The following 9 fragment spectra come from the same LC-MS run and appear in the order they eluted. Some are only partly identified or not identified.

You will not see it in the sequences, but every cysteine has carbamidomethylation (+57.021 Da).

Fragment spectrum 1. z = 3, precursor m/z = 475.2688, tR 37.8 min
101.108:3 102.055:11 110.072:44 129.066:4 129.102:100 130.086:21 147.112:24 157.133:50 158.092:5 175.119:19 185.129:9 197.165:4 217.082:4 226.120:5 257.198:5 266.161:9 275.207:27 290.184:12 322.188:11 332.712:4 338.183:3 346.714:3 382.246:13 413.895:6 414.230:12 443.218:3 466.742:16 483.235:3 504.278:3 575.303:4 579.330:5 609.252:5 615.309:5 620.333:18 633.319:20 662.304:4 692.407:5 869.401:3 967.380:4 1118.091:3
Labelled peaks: 147.112 y1 +K; 275.207 y2 +K; 504.278 y4 +ND; 633.319 y5 +E; 620.333 y10 2+; 413.895 y10 3+; 185.129 b2 +AL; 322.188 b3 +H; 579.330 b5 +KE; 692.407 b6 +L; 346.714 b6 2+; 575.303 b10 2+; 129.102 y1-H2O; 130.086 y1-NH3; 257.198 y2-H2O; 615.309 y5-H2O; 414.230 y7-H2O 2+; 157.133 a2; 266.161 int. HK; 101.108 Imm-K; 102.055 Imm-E; 110.072 Imm-H
Interpretation: ALHKELVENDKK
Confidence: confident
Chemical formula: C62H106N18O20
Monoisotopic mass: 1422.7831 Da
Mass error: +1.0 ppm
Backbone bonds with an ion: 8 of 11
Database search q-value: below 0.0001
Precursor neutral mass: 1422.785 Da

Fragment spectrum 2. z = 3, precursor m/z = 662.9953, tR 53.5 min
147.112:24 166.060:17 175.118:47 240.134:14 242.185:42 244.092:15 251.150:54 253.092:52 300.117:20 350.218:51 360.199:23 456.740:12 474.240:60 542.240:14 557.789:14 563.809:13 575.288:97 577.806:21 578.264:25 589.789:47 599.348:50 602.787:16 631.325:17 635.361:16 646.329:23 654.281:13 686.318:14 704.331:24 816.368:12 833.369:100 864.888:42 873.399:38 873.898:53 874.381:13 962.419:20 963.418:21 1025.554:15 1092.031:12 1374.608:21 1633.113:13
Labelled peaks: 175.118 y1 +R; 360.199 y3 +GQ; 474.240 y4 +N; 575.288 y5 +T; 704.331 y6 +E; 833.369 y7 +E; 962.419 y8 +E; 1374.608 y12; 816.368 y14 2+ +EK; 873.399 y15 2+ +N; 242.185 b2 +LK; 456.740 b8 2+; 1025.554 b9 +L; 577.806 b10 2+ +E; 686.318 y6-H2O; 864.888 y15-NH3 2+; 244.092 int. NE; 300.117 int. PSD; 873.898 y15 2+ iso1; 963.418 y8 iso1
Interpretation: LKNEKPSDLEEETNGQR
Confidence: confident
Chemical formula: C81H135N25O33
Monoisotopic mass: 1985.9654 Da
Mass error: -0.7 ppm
Backbone bonds with an ion: 11 of 16
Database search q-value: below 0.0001
Precursor neutral mass: 1985.964 Da

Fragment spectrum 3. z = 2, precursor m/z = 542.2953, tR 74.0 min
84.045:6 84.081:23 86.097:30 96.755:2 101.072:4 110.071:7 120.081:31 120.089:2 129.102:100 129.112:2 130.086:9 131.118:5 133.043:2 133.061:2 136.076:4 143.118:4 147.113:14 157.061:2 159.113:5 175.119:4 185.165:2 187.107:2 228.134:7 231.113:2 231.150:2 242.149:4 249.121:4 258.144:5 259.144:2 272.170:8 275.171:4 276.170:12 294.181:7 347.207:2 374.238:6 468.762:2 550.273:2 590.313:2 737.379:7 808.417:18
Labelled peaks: 147.113 y1 +K; 275.171 y2 +Q; 374.238 y3 +V; 590.313 y5 +TD; 737.379 y6 +F; 808.417 y7 +A; 468.762 y8 2+ +K; 276.170 b2 +FK; 347.207 b3 +A; 129.102 y1-H2O; 130.086 y1-NH3; 258.144 y2-NH3; 259.144 b2-NH3; 84.045 Imm-Q-NH3; 84.081 Imm-K-NH3; 101.072 Imm-Q; 120.081 Imm-F
Interpretation: FKAFTDVQK
Confidence: confident
Chemical formula: C51H78N12O14
Monoisotopic mass: 1082.5760 Da
Mass error: +0.0 ppm
Backbone bonds with an ion: 7 of 8
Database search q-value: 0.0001
Precursor neutral mass: 1082.576 Da

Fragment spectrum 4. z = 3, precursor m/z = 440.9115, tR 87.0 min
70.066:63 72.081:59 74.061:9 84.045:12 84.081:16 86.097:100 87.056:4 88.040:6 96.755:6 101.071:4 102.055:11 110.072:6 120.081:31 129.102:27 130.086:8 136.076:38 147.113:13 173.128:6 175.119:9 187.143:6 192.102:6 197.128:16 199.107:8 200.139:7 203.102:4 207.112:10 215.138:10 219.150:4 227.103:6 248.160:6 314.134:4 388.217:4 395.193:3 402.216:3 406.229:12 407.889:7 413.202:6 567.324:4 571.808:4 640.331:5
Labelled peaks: 147.113 y1 +K; 74.061 y1 2+; 567.324 y4 +TYR; 407.889 y10 3+; 197.128 b2 +VP; 413.202 b4 +ES; 129.102 y1-H2O; 130.086 y1-NH3; 395.193 b4-H2O; 199.107 int. PE-CO; 227.103 int. PE; 314.134 int. PES; 70.066 Imm-P; 72.081 Imm-V; 84.045 Imm-E-H2O; 84.081 Imm-K-NH3; 86.097 Imm-L/I; 102.055 Imm-E; 136.076 Imm-Y
Interpretation: VPESVIETYRK
Confidence: probable
Chemical formula: C59H97N15O19
Monoisotopic mass: 1319.7085 Da
Mass error: +3.1 ppm
Backbone bonds with an ion: 5 of 10
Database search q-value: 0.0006
Precursor neutral mass: 1319.713 Da

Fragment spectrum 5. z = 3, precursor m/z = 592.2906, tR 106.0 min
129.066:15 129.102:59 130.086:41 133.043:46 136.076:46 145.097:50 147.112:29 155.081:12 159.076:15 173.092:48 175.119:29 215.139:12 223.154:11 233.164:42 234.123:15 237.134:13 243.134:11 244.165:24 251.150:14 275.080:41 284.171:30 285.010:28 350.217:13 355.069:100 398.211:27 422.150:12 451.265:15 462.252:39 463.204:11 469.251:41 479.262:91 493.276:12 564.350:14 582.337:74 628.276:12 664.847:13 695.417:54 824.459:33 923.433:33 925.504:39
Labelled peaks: 147.112 y1 +K; 284.171 y2 +H; 398.211 y3 +N; 469.251 y4 +A; 582.337 y5 +L; 695.417 y6 +I; 824.459 y7 +E; 925.504 y8 +T; 664.847 y11 2+ +FQQ; 173.092 b2 +AT; 129.102 y1-H2O; 130.086 y1-NH3; 155.081 b2-H2O; 145.097 a2; 422.150 int. CNF; 133.043 Imm-C(cam)
Interpretation: ATCNFQQTEILANHK
Confidence: confident
Chemical formula: C75H119N23O25S
Monoisotopic mass: 1773.8468 Da
Mass error: +1.8 ppm
Backbone bonds with an ion: 10 of 14
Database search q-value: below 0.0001
Precursor neutral mass: 1773.850 Da

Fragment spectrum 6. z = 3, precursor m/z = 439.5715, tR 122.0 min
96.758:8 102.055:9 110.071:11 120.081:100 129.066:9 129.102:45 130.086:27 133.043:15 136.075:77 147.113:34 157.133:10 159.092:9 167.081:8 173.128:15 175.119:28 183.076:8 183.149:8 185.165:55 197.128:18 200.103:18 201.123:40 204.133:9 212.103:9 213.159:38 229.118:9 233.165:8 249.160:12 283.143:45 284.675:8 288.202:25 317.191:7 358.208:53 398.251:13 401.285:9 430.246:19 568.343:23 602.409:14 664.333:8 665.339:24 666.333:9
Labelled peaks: 147.113 y1 +K; 200.103 b2 +AQ; 129.102 y1-H2O; 130.086 y1-NH3; 183.076 b2-NH3; 133.043 Imm-C(cam)
Interpretation: AQLASVCNNVIK
Confidence: possible
Precursor neutral mass: 1315.693 Da

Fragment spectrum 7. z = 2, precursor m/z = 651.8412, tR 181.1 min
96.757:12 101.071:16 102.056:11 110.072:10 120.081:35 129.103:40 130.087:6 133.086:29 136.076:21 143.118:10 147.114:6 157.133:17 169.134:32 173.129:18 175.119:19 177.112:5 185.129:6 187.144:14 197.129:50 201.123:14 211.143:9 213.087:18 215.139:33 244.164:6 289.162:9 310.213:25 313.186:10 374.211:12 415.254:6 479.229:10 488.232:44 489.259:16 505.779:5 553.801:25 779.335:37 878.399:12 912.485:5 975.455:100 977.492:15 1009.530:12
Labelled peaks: 175.119 y1 +R; 289.162 y2 +N; 779.335 y6; 878.399 y7 +V; 975.455 y8 +P; 488.232 y8 2+; 215.139 b2 +LT; 479.229 y8-H2O 2+; 197.129 b2-H2O; 310.213 b3-H2O; 187.144 a2; 173.129 int. VT-CO; 201.123 int. VT; 211.143 int. IP; 102.056 Imm-E
Interpretation: LTIPVTEMENR
Confidence: confident
Chemical formula: C55H95N15O19S
Monoisotopic mass: 1301.6649 Da
Mass error: +2.2 ppm
Backbone bonds with an ion: 6 of 10
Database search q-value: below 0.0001
Precursor neutral mass: 1301.668 Da

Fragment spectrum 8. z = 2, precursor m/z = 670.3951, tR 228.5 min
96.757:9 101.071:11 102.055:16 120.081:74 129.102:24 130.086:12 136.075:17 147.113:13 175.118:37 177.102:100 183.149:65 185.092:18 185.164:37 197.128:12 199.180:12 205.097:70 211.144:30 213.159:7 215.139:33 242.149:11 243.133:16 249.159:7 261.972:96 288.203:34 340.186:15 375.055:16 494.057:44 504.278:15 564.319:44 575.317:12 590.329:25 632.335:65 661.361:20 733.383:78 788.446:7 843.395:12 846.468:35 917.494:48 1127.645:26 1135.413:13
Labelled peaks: 147.113 y1 +K; 788.446 y7; 917.494 y8 +E; 564.319 y10 2+ +PI; 213.159 b2 +VI; 129.102 y1-H2O; 130.086 y1-NH3; 185.164 a2; 101.071 Imm-Q; 102.055 Imm-E
Interpretation: VIPIELSQELAK
Confidence: probable
Chemical formula: C61H106N14O19
Monoisotopic mass: 1338.7759 Da
Mass error: -0.2 ppm
Backbone bonds with an ion: 4 of 11
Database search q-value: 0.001
Precursor neutral mass: 1338.776 Da

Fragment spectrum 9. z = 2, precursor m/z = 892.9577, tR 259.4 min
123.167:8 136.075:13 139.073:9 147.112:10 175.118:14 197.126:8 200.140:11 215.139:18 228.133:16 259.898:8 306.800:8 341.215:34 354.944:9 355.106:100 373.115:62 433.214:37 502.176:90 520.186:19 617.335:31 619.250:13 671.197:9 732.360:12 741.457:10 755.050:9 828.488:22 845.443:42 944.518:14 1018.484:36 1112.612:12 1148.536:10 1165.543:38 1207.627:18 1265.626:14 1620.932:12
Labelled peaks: 175.118 y1 +R; 433.214 y4 +GNS; 617.335 y6 +AI; 732.360 y7 +D; 845.443 y8 +L; 944.518 y9 +V
Interpretation: VAIDEANQVLDAIGNSR
Confidence: probable
Chemical formula: C74H125N23O28
Monoisotopic mass: 1783.9064 Da
Mass error: -3.1 ppm
Backbone bonds with an ion: 6 of 16
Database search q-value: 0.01
Precursor neutral mass: 1783.901 Da

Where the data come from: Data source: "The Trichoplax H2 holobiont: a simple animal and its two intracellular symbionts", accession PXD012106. Taxon: Trichoplax sp. H2. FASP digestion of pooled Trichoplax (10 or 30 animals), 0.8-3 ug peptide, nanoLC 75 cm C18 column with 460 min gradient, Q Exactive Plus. Recorded for this sample: material: whole animals. The protease here was trypsin. Precursor fragmentation: HCD.